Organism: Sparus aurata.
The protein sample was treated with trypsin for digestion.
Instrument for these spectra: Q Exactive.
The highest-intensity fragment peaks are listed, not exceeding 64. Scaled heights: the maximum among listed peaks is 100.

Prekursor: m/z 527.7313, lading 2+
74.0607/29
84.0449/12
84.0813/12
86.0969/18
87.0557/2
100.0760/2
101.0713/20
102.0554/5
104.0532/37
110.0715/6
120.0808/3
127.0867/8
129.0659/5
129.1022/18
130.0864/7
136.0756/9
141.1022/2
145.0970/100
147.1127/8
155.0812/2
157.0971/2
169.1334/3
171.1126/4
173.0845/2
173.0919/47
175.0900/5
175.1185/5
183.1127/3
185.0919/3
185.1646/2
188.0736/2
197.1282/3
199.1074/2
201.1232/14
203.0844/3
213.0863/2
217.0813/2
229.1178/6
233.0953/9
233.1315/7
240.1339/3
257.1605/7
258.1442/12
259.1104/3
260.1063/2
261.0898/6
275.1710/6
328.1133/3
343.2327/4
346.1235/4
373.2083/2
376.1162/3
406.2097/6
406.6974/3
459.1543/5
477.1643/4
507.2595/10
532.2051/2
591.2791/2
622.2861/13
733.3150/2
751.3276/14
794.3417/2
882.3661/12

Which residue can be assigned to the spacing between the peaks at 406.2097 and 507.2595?
A gap of 101.0498 fits threonine (T), residue mass 101.0477.

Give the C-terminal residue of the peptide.
The residue is lysine (K).

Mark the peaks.
147.1127: y1
275.1710: y2
406.2097: y3
507.2595: y4
622.2861: y5
751.3276: y6
882.3661: y7
173.0919: b2
129.1022: y1-H2O
130.0864: y1-NH3
257.1605: y2-H2O
258.1442: y2-NH3
733.3150: y6-H2O
155.0812: b2-H2O
74.0607: a1
145.0970: a2
175.0900: AM-CO internal
203.0844: AM internal
217.0813: DT internal
233.0953: TM internal
260.1063: MQ internal
261.0898: ME internal
328.1133: EDT-H2O internal
346.1235: EDT internal
376.1162: MED internal
477.1643: MEDT internal
84.0449: imm. E-H2O
84.0813: imm. K-NH3
101.0713: imm. Q
102.0554: imm. E
104.0532: imm. M

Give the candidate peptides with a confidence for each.
TAMEDTMQK
Reliability: secure

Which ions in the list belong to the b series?
b2.

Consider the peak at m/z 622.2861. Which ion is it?
That peak, m/z 622.2861, is y5: the last 5 residues (DTMQK), charge 1+.

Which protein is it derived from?
UMP-CMP kinase (CMPK1, A0A671WXY1), residues 97 to 105.